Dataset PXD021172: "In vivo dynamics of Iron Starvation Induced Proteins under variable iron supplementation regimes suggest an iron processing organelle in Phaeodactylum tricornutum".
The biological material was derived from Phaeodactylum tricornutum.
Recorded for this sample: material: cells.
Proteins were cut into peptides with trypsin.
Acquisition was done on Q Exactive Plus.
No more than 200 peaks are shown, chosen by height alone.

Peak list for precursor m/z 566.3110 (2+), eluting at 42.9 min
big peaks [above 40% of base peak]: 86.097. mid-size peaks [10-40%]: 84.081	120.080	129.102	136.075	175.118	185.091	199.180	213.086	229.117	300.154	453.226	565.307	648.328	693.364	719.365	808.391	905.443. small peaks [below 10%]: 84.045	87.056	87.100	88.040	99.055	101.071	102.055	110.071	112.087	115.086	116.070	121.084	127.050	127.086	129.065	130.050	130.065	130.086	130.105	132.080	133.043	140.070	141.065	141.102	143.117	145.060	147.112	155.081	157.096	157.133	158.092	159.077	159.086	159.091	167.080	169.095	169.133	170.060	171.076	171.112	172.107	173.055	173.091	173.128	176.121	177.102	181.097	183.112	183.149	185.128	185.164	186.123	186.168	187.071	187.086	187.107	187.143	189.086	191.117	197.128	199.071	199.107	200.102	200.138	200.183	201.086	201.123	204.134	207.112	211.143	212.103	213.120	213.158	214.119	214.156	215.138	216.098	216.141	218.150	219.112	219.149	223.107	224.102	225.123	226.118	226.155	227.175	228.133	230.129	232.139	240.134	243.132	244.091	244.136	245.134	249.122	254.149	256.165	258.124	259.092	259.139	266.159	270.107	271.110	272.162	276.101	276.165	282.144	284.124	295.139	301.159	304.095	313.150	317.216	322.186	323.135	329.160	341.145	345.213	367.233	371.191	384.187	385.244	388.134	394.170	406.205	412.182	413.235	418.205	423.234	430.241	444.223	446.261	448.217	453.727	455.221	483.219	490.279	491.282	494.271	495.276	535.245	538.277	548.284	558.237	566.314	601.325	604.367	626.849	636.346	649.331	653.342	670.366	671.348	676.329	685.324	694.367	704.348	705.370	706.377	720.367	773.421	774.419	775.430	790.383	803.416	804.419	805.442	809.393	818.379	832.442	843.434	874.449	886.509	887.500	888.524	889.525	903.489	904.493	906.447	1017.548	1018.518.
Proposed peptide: LIPDGAAAFTR [99%]
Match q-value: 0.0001
Protein match: Peroxiredoxin (PHATRDRAFT_22388, B7G6X0)
Protein positions: 157-167
Species: Phaeodactylum tricornutum
Precursor neutral mass: 1130.607 Da
Residues the ladder does not order: none
Fragment assignments:
86.097: immonium L/I
87.100: immonium L/I iso1
88.040: immonium D
101.071: internal GA-CO
112.087: immonium R-NH3
120.080: immonium F
121.084: immonium F iso1
129.065: internal GA
145.060: internal DG-CO
158.092: y1-NH3
173.055: internal DG
175.118: y1
176.121: y1 iso1
183.149: internal IP-CO
185.091: internal PD-CO
191.117: internal AF-CO
199.180: a2
200.102: internal GAA
200.183: a2 iso1
211.143: internal IP
213.086: internal PD
214.119: internal AAA
219.112: internal AF
227.175: b2
244.091: internal DGA
249.122: internal FT
259.139: y2-NH3
270.107: internal PDG
271.110: internal PDG iso1
276.165: y2
341.145: internal PDGA
406.205: y3-NH3
412.182: internal PDGAA
423.234: y3
444.223: y9-H2O²⁺
453.226: y9²⁺
453.727: y9²⁺ iso1
483.219: internal PDGAAA
494.271: y4
495.276: y4 iso1
548.284: y5-NH3
636.346: y6
693.364: y7
694.367: y7 iso1
790.383: y8-H2O
808.391: y8
809.393: y8 iso1
905.443: y9
906.447: y9 iso1
Probable co-eluting peptide: AWAVEEEIGK/2 at m/z 566.29, with y1 147.112, y2 204.134, b2 258.124, y3 317.216, b3 329.160, y4 446.261, y6 704.348, y7 803.416, y8 874.449